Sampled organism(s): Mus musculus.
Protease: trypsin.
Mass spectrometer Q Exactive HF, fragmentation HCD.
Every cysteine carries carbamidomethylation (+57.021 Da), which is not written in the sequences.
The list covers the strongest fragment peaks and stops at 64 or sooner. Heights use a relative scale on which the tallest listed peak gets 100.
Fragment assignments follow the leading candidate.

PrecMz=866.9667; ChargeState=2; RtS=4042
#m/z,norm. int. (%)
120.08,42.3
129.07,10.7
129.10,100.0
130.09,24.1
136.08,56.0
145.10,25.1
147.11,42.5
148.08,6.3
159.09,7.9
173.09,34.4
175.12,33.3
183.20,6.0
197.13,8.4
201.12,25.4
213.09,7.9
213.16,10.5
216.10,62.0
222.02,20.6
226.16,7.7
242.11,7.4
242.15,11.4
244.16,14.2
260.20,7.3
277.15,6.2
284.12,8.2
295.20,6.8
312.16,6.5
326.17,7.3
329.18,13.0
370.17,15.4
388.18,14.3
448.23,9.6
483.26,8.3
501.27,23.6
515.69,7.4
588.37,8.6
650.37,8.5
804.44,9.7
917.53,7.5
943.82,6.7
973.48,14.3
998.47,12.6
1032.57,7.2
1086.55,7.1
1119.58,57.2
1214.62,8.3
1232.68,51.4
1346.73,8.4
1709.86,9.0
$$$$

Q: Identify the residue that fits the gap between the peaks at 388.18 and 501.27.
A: The spacing of 113.09 matches leucine or isoleucine (L/I), whose residue mass is 113.08.

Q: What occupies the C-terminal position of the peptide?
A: K = lysine.

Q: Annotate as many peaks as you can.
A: y1 (147.11); y2 (260.20); y5 (588.37); y7 (804.44); y8 (917.53); y9 (1032.57); y10 (1119.58); y11 (1232.68); b2 (173.09); b4 (388.18); b5 (501.27); y1-H2O (129.10); y1-NH3 (130.09); b3-H2O (242.11); b4-H2O (370.17); b5-H2O (483.26); a2 (145.10); internal SQL (329.18)

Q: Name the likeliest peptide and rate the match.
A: TASQLLSDLTDKEALK (prob. 0.99)

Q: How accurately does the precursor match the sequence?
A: Theoretical m/z 866.9700; mass error -3.8 ppm.

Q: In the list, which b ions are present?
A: b2, b4 and b5.

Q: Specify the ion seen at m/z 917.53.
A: Ion y8 is the peak at m/z 917.53: the last 8 residues (LTDKEALK), charge 1+.